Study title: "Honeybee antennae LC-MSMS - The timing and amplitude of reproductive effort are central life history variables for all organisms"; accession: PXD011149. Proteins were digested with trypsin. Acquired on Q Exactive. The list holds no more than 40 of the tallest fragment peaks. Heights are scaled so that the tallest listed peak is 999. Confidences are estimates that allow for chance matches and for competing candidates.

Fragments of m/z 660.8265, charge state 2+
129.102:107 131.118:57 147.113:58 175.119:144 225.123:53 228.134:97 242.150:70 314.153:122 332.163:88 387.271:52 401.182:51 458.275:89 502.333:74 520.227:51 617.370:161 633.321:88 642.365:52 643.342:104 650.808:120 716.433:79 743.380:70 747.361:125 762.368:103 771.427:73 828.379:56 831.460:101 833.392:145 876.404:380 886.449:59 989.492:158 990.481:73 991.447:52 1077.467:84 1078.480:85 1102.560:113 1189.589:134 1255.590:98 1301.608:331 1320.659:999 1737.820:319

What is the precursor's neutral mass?
Neutral mass = 2 × (m/z − 1.00728) = 1319.638 Da.

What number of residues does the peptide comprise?
It contains 11 residues.

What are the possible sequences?
1. MSLIEEEGEKR [99%]

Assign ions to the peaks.
876.404  y7
989.492  y8
175.119  y1
1189.589  y10
747.361  y6
314.153  b3-H2O
1102.560  y9
332.163  b3

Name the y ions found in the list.
y1, y6, y7, y8, y9 and y10.